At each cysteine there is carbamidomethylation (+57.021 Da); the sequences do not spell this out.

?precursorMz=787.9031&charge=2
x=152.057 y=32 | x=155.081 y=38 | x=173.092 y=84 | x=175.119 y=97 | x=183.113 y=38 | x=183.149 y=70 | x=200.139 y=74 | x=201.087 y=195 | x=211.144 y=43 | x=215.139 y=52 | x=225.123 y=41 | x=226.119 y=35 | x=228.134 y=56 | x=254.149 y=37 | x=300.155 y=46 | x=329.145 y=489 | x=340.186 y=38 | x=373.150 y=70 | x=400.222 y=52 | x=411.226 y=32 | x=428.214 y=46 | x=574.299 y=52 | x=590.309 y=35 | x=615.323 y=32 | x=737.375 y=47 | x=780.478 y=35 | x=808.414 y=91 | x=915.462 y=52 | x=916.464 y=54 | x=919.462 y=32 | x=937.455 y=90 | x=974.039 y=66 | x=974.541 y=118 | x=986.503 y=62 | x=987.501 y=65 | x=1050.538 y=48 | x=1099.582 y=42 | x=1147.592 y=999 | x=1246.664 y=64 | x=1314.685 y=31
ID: AEQVPLEAFCALAR
Certainty: 99%
Also possible: -
Modifications: only the fixed ones | Molecular formula: C69H111N19O21S | Species: Ruegeria pomeroyi | Measured neutral mass: 1573.792 Da
Peak assignments:
- a(2), 173.092
- y(1), 175.119
- int(PL-CO), 183.149
- int(QV-CO), 200.139
- b(2), 201.087
- int(PL), 211.144
- int(QV), 228.134
- b(3), 329.145
- int(PLE), 340.186
- a(4), 400.222
- int(PLEA), 411.226
- b(4), 428.214
- y(10)++, 574.299
- y(5), 590.309
- y(11)-NH3++, 615.323
- y(6), 737.375
- y(7), 808.414
- y(8), 937.455
- y(9), 1050.538
- y(10), 1147.592
- y(11), 1246.664

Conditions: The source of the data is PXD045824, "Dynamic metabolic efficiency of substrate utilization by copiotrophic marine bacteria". Species listed for the study: Alteromonas macleodii and Ruegeria pomeroyi DSS-3. The sample: strain: DSS-3; material: cells; medium: glucose + acetate. The protease here was trypsin. Recorded on Orbitrap Fusion.